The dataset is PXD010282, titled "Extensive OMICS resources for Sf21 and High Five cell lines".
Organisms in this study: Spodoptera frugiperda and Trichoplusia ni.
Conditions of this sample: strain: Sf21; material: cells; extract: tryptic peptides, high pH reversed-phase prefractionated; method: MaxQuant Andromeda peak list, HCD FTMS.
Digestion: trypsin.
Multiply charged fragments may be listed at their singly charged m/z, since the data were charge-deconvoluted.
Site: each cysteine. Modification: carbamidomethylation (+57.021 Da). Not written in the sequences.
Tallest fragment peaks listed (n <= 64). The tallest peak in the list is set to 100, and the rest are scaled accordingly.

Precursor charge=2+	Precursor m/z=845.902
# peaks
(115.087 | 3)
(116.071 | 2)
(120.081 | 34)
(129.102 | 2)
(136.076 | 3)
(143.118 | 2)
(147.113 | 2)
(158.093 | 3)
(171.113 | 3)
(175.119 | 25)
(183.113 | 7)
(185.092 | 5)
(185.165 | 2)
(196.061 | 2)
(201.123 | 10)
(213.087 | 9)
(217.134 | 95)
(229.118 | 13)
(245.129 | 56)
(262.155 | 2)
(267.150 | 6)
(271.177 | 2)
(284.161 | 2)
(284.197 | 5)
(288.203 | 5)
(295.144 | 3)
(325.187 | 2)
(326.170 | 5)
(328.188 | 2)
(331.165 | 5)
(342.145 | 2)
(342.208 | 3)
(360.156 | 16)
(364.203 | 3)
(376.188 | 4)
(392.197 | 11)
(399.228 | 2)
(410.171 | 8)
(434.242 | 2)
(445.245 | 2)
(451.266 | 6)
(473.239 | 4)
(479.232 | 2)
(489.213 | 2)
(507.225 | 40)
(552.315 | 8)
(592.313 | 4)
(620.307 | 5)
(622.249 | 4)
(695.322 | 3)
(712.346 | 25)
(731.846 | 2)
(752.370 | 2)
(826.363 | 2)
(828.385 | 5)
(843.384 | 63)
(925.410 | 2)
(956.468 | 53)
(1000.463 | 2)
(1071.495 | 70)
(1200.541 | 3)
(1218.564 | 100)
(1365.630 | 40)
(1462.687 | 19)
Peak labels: 175.119 (y1) | 288.203 (y2) | 451.266 (y3) | 552.315 (y4) | 712.346 (y5) | 843.384 (y6) | 956.468 (y7) | 1071.495 (y8) | 1218.564 (y9) | 1365.630 (y10) | 1462.687 (y11) | 731.846 (y11^2) | 229.118 (b2) | 326.170 (b3) | 473.239 (b4) | 620.307 (b5) | 158.093 (y1-NH3) | 271.177 (y2-NH3) | 434.242 (y3-NH3) | 695.322 (y5-NH3) | 826.363 (y6-NH3) | 201.123 (a2) | 445.245 (a4) | 592.313 (a5) | 185.092 (int(DP-CO)) | 213.087 (int(DP)) | 217.134 (int(PF-CO)) | 245.129 (int(PF)) | 267.150 (int(FF-CO)) | 295.144 (int(FF)) | 360.156 (int(DPF)) | 376.188 (int(FDI)) | 392.197 (int(PFF)) | 410.171 (int(FFD)) | 507.225 (int(DPFF)) | 120.081 (immonium F) | 136.076 (immonium Y)
Candidates, best first:
1. IDPFFDIMCTYLR | near certain, 99%
Modifications: only the fixed ones | Molecular formula: C78H115N17O21S2 | Calculated mass: 1689.7895 Da | Backbone bonds with an ion: 11 of 12 | Measured neutral mass: 1689.789 Da